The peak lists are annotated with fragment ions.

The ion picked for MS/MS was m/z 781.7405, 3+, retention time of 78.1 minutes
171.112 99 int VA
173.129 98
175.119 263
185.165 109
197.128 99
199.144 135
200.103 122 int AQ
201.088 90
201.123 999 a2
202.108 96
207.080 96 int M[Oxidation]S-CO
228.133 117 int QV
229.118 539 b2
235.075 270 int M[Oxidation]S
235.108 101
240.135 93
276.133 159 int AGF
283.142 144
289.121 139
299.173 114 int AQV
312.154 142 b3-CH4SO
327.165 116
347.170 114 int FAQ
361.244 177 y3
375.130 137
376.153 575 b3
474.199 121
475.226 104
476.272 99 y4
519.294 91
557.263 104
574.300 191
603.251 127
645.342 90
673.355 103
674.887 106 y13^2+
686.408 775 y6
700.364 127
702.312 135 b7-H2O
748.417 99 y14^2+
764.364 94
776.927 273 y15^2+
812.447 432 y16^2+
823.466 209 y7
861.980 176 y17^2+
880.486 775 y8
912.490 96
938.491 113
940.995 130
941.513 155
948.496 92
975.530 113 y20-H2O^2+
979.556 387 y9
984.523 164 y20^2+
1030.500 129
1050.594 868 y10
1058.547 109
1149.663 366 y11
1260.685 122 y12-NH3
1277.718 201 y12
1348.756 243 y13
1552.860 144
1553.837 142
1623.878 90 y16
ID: DIM[Oxidation]SGTVAGFAQVAVGHPLDTIK (0.99)
Modified residues: oxidation on M3
Theoretical neutral mass: 2342.1940 Da
Precursor error: +2.4 ppm
From protein: Carnitine/acylcarnitine carrier protein (Esi_0126_0043, D8LDU1)
Protein's organism: Ectocarpus siliculosus
Neutral mass: 2342.200 Da

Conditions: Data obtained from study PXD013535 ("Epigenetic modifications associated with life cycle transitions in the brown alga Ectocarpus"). organism=Ectocarpus siliculosus. Conditions of this sample: strain: Ec32; material: histones from isolated nuclei; extract: acid-extracted histones, SDS-PAGE gel band, protease digest. The digestion used trypsin. Acquired on Q Exactive HF-X with HCD.